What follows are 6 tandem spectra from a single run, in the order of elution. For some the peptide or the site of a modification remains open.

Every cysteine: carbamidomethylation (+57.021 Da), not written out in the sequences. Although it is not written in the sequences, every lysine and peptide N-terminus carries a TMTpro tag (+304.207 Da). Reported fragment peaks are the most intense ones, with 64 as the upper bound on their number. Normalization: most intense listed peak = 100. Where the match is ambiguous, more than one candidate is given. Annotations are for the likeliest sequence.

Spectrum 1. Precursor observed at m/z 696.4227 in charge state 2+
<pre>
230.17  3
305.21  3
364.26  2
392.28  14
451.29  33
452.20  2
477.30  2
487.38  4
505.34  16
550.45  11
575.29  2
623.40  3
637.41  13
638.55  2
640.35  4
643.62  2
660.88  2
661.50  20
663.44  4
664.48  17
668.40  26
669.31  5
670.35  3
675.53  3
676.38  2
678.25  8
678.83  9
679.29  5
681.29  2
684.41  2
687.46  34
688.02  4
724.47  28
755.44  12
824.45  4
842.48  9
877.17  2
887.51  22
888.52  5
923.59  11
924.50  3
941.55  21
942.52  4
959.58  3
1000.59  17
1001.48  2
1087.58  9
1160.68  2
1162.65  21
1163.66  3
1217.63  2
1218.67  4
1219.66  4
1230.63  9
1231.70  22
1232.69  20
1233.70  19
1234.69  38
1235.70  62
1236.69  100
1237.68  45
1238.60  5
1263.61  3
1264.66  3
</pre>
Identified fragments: a1 = 364.26 | b1 = 392.28 | y1 = 451.29 | y1 iso1 = 452.20 | a2 = 477.30 | b2-H2O = 487.38 | b2 = 505.34 | y2 = 550.45 | y3 = 637.41 | y3 iso1 = 638.55 | a3 = 640.35 | b3 = 668.40 | b3 iso1 = 669.31 | prec-H2O^2 = 687.46 | y4 = 724.47 | b4 = 755.44 | b5-H2O = 824.45 | b5 = 842.48 | y5 = 887.51 | y5 iso1 = 888.52 | b6-H2O = 923.59 | b6-H2O iso1 = 924.50 | b6 = 941.55 | b6 iso1 = 942.52 | y6 = 1000.59 | y6 iso1 = 1001.48
Potential peptides:
1) SLYSSVK: near certain, 99%
Precursor error: -0.6 ppm

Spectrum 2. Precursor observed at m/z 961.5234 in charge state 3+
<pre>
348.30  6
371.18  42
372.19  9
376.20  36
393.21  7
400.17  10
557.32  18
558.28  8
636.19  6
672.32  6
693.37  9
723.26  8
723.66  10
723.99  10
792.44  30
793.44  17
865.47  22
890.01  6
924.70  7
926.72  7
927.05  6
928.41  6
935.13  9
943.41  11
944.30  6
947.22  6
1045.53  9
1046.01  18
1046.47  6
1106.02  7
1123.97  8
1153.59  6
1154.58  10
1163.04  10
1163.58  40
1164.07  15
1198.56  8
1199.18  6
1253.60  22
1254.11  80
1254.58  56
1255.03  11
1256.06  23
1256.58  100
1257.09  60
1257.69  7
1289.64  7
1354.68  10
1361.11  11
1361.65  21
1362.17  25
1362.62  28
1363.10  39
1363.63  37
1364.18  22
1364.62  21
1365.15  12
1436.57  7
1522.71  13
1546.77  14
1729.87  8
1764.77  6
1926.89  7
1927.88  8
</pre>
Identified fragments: a1 = 348.30 | y3 = 371.18 | y3 iso1 = 372.19 | b1 = 376.20 | y7^2 = 393.21 | y5 = 557.32 | y5 iso1 = 558.28 | b3 = 636.19 | y6 = 672.32 | b4 = 693.37 | y10^2 = 723.66 | b5 = 792.44 | b5 iso1 = 793.44 | y13^2 = 865.47 | y16^2 = 1046.01 | b15^2 = 1106.02 | y18^2 = 1123.97 | b8 = 1153.59 | b16-NH3^2 or b16-H2O^2 = 1154.58 | b16^2 = 1163.58 | b17^2 = 1198.56 | y20^2 = 1254.11 | b18^2 = 1256.58 | b20^2 = 1354.68 | b11 = 1436.57 | y15 = 1926.89 | y15 iso1 = 1927.88
Potential peptides:
1) APYGVYPTPADVEKLDADPVR with an M+1 precursor: near certain, 99%

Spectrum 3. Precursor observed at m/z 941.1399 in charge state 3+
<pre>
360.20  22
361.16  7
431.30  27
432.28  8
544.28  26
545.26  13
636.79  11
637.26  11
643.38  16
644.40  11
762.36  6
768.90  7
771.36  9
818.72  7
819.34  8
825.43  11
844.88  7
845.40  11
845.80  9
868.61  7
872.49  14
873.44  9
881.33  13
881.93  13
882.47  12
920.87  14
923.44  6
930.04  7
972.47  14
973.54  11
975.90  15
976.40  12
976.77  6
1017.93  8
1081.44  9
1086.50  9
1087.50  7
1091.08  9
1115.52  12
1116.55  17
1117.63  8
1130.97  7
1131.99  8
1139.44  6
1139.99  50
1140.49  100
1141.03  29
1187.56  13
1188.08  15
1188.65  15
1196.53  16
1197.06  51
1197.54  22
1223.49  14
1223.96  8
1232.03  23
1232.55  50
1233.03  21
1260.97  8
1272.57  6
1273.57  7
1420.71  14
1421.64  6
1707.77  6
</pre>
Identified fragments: y3 = 360.20 | y3 iso1 = 361.16 | y4 = 431.30 | y4 iso1 = 432.28 | y5 = 544.28 | y5 iso1 = 545.26 | b9^2 = 636.79 | y6 = 643.38 | b5 = 762.36 | y7 = 771.36 | b12^2 = 818.72 | b13-H2O^2 = 844.88 | y15^2 = 868.61 | y8 = 872.49 | y8 iso1 = 873.44 | b7 = 972.47 | b15^2 = 975.90 | b8 = 1086.50 | b8 iso1 = 1087.50 | y10 = 1115.52 | b18^2 = 1139.99 | b19^2 = 1196.53 | b20^2 = 1232.03 | b9 = 1272.57
Potential peptides:
1) GTSPDPINWFDTANETQVLAGQR: very likely, 90%
Precursor error: -0.9 ppm

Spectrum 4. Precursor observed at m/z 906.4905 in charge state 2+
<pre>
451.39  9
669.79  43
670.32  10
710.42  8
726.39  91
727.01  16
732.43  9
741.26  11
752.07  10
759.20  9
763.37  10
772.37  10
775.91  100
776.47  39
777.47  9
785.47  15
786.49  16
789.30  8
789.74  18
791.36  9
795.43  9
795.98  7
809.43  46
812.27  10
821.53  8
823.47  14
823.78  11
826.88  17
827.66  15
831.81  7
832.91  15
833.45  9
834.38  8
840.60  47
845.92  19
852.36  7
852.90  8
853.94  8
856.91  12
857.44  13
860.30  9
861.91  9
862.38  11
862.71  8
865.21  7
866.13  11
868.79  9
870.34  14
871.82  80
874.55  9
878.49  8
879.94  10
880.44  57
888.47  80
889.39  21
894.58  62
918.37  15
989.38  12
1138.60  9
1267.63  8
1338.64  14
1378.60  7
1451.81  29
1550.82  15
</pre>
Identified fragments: b3 = 710.42 | a4 = 795.43 | b4 = 823.47 | b5 = 894.58 | y8 = 918.37 | y9 = 989.38 | b7 = 1138.60 | b8 = 1267.63 | b9 = 1338.64 | y12 = 1378.60 | b10 = 1451.81 | b11 = 1550.82
Potential peptides:
1) ELYLAPFEAIVEN: very likely, 90%
Precursor error: -0.7 ppm

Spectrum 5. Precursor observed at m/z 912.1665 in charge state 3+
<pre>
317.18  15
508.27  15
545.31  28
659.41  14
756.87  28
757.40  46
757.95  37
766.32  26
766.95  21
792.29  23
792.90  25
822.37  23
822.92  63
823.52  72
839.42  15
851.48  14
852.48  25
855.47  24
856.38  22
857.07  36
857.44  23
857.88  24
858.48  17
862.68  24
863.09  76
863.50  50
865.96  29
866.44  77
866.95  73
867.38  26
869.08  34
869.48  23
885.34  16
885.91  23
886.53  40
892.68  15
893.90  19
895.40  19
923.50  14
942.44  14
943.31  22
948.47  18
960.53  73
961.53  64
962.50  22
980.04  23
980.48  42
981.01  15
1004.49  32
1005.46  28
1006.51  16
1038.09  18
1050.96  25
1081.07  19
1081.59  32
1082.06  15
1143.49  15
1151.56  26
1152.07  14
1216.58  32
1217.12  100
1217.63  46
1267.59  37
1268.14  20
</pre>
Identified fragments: b3 = 659.41 | b12^2 = 822.92 | b13-H2O^2 = 857.07 | b13^2 = 866.44 | b15^2 = 923.50 | b6 = 960.53 | b16^2 = 980.04 | y11 = 1004.49 | b18^2 = 1081.07 | b21^2 = 1216.58
Potential peptides:
1) QLISDVPLCSLLSGGLDSSAITAL: toss-up, 60%

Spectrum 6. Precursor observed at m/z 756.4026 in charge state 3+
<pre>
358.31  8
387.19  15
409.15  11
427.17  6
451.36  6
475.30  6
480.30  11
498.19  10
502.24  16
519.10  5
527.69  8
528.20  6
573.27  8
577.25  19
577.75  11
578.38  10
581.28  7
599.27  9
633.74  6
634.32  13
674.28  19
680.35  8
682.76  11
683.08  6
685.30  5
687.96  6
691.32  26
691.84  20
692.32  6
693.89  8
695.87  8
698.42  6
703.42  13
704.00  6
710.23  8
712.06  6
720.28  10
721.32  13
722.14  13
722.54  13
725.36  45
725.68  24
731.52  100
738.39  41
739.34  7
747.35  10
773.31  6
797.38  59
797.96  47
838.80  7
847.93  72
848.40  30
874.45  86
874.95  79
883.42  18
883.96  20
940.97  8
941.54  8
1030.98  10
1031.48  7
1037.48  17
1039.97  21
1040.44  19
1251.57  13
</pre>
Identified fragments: y4 = 387.19 | y5 = 502.24 | b7^2 = 527.69 | y6 = 573.27 | b8^2 = 577.25 | b9^2 = 634.32 | y7 = 674.28 | b10^2 = 691.32 | b4 = 725.36 | y8 = 773.31 | b12^2 = 797.38 | b13^2 = 847.93 | b14-H2O^2 = 874.45 | b14^2 = 883.96 | b15^2 = 940.97 | b17-H2O^2 = 1030.98 | b17^2 = 1039.97
Potential peptides:
1) YGSLAEEVLDLVTADPTLG: very likely, 90%
Precursor error: -2.0 ppm

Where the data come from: Taxonomy: Streptomyces formicae. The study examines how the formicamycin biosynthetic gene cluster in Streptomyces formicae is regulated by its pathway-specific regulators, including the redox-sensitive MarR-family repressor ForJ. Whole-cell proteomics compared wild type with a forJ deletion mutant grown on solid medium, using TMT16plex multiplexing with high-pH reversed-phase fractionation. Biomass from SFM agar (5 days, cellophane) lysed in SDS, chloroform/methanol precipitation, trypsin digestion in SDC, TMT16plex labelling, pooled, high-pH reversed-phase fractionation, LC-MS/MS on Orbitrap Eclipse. Sample conditions: material: whole-cell biomass; medium: SFM agar; time: 5 days growth. Digestion: trypsin. Instrument and fragmentation method: Orbitrap Eclipse, CID. Low-resolution MS/MS; allow 0.5 m/z on fragment masses.